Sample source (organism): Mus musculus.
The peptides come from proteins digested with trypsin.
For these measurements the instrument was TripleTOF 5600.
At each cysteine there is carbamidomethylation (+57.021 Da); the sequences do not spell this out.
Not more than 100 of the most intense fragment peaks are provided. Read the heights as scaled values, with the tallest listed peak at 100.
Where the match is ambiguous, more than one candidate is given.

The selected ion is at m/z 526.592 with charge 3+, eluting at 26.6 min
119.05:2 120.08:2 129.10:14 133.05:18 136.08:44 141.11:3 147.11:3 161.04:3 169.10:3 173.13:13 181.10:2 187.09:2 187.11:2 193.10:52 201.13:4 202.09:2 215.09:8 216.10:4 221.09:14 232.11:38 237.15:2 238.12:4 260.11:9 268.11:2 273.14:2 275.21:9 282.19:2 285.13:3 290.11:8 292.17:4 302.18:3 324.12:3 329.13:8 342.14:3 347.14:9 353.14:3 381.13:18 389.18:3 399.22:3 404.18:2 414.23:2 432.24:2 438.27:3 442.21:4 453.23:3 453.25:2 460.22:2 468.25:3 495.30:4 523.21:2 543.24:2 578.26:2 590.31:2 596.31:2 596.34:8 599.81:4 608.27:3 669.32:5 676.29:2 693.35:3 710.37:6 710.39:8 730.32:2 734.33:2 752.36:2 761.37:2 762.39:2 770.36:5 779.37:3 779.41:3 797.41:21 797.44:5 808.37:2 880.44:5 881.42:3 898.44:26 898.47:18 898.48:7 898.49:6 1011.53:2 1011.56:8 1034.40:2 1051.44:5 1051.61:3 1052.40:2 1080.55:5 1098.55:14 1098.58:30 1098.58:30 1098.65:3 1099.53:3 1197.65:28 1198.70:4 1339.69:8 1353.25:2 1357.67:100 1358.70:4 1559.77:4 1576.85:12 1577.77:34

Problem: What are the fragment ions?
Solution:
y1-H2O 129.10
Imm-C(cam) 133.05
Imm-Y 136.08
y1 147.11
a2 193.10
int SL 201.13
int SN 202.09
int NT 216.10
b2 221.09
y2 275.21
int YK 292.17
int CVS-H2O 329.13
int CVS 347.14
a3 353.14
b3 381.13
y7²⁺ 399.22
int TSNT 404.18
y3 438.27
y4 495.30
y11-H2O²⁺ 590.31
y5 596.34
y6-NH3 693.35
y6 710.39
y13-NH3²⁺ 752.36
y7-H2O 779.41
y7 797.41
y8-H2O 880.44
y8-NH3 881.42
y8 898.47
y9 1011.56
y10-H2O 1080.55
y10 1098.58
y11 1197.65
y12-H2O 1339.69
y12 1357.67
prec 1577.77

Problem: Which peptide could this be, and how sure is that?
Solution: GYCVSLTSNTGYKK
Confidence in the match: 99%

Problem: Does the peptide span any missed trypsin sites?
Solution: 1, after K13.